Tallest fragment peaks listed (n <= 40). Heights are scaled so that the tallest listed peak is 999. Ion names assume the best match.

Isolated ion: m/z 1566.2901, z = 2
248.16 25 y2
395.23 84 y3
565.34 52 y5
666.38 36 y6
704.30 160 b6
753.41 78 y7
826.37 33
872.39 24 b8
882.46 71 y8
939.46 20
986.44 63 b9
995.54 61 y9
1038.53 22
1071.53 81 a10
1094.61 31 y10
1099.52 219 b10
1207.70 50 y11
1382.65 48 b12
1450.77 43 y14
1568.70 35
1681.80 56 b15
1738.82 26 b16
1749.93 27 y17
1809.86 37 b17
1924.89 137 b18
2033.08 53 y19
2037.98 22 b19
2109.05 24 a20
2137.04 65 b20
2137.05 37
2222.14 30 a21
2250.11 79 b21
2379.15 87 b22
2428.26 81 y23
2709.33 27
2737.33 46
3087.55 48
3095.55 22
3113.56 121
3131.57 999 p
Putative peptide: TMAERDPANLPWGELGADIVIESTGIFTK
P(correct): 0.99
Competing matches: none
PTMs: none | Cleavages seen: 17 of 28 | Protein: Glyceraldehyde-3-phosphate dehydrogenase 2 (gap2, A0ABY3Z951) | Position in protein: 75-103 | Species: Streptomyces rimosus | Measured neutral mass: 3130.566 Da | Order not fixed by the main ion series: T1-D6, P7-A8, P11-W12, G13-L15, G25-I26, T28-K29

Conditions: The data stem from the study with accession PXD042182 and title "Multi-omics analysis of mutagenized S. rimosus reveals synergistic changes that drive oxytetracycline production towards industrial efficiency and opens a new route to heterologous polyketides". Taxon: Streptomyces rimosus subsp. rimosus. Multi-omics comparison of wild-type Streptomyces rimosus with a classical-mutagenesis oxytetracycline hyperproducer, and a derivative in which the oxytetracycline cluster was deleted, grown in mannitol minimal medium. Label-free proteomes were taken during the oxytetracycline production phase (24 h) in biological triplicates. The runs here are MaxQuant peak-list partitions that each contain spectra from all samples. Sample conditions: material: cells. Peptides were produced with trypsin as the protease. Measurements were performed with Q Exactive HF as the instrument. These are deconvoluted peaks, so an ion of higher charge, the precursor included, can appear at its 1+ m/z.